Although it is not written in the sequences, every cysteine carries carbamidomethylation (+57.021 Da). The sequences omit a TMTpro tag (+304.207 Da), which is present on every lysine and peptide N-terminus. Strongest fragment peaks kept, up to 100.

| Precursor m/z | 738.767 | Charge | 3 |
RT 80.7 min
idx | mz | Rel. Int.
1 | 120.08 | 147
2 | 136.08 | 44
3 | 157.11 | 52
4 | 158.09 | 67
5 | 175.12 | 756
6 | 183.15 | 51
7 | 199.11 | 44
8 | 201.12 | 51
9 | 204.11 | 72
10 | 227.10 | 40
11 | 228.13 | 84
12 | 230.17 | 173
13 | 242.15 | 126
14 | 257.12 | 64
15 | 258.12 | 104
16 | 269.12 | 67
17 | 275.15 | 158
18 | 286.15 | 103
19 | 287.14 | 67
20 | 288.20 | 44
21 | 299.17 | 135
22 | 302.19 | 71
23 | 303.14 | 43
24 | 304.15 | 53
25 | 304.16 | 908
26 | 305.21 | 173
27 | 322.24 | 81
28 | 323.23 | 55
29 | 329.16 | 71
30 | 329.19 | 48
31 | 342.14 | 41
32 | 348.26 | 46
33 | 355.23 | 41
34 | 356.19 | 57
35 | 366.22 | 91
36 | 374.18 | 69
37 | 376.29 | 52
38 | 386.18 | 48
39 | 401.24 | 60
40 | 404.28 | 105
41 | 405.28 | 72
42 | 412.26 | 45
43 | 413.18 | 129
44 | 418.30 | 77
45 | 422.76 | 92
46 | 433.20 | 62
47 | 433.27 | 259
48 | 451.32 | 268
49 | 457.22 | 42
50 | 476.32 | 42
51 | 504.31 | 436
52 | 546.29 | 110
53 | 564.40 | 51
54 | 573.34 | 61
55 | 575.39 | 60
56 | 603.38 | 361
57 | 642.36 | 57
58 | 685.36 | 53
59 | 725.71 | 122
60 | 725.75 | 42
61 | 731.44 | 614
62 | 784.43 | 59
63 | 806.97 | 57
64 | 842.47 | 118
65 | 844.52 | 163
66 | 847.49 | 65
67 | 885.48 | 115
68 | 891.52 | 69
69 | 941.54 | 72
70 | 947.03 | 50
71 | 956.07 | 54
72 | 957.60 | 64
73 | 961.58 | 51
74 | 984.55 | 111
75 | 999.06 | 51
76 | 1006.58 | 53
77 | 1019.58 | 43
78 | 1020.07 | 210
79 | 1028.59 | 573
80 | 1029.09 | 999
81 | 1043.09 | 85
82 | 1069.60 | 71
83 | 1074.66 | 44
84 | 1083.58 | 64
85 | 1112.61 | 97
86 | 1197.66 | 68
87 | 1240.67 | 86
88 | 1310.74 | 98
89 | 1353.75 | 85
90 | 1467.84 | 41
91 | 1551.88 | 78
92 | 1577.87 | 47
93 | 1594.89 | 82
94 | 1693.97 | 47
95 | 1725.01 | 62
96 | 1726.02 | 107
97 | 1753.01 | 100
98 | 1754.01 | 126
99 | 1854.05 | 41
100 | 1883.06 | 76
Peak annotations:
157.11 y1-18
158.09 y1-17
175.12 y1
201.12 int. VT
228.13 int. VQ
242.15 int. QI
257.12 int. QQ
286.15 y2-18
287.14 y2-17
299.17 int. AVQ
304.16 y2
305.21 tag ion
355.23 int. QIL
356.19 int. QQV
401.24 y6^2
405.28 a1
412.26 int. AVQI
433.20 y3
433.27 b1
476.32 a2
504.31 b2
546.29 y4
575.39 a3
603.38 b3
685.36 y5-17
731.44 b4
784.43 y6-17
844.52 b5
885.48 y7-17
891.52 y15^2
956.07 b14^2
957.60 b6
984.55 y8-17
1112.61 y9-17
1240.67 y10-17
1353.75 y11-17
1594.89 y13-17
1693.97 y14-17
Suggested sequence: QAVQILQQVTVRLEER (prob. 0.99)
Chemical formula: C90[13C]7H169N27[15N]2O29; Calculated monoisotopic mass: 2213.2817 Da; Bond coverage: 11 of 15; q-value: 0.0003; Taxon: Rattus norvegicus; Observed mass: 2213.279 Da

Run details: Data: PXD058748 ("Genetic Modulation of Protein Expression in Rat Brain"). The origin of the sample is Rattus norvegicus. Sample details: material: whole brain. Enzyme: trypsin. Tandem mass spectra were obtained on Orbitrap Fusion by means of HCD fragmentation.